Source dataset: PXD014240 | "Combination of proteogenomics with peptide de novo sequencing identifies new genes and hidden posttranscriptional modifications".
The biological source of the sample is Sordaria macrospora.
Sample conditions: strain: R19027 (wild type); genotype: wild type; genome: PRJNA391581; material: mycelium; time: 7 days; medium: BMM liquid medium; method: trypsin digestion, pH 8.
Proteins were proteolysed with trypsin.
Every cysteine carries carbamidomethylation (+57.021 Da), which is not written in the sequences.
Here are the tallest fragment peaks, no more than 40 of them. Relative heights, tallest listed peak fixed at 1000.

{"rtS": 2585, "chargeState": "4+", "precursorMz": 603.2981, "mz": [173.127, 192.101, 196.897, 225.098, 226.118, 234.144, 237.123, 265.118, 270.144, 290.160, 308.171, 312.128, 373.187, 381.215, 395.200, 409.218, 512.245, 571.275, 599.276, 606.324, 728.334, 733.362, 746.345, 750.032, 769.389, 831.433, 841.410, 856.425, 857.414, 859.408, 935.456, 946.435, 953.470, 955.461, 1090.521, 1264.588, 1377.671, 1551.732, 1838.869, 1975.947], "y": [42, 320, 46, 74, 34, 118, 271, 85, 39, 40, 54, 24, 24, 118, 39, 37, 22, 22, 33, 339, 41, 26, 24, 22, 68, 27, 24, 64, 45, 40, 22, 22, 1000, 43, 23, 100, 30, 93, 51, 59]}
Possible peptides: {"YTGLHSSLSSLSSHPSYPQFSK": 0.99}
Mods: none
Molecular formula: C108H160N28O35
Calculated monoisotopic mass: 2409.1601 Da
Error: +1.3 ppm
Source protein: NIPSNAP domain-containing protein (SMACR_09107, A0A8S8ZKG7)
Precursor neutral mass: 2409.163 Da
Order not fixed by the main ion series: Y1-T2, G3-L4, P18-Q19, S21-K22
Matched peaks:
  234.144 y2 +SK
  381.215 y3 +F
  606.324 y5 +PQ
  769.389 y6 +Y
  856.425 y7 +S
  953.470 y8 +P
  1090.521 y9 +H
  1264.588 y11 +SS
  1377.671 y12 +L
  1551.732 y14 +SS
  1838.869 y17 +SSL
  1975.947 y18 +H
  265.118 b2 +YT
  746.345 b7
  935.456 y8-H2O
  728.334 b7-H2O
  841.410 b8-H2O
  237.123 a2
  225.098 internal HS
  226.118 internal PQ
  308.171 internal GLH
  312.128 internal HSS
  373.187 internal PQF
  395.200 internal GLHS
  409.218 internal TGLH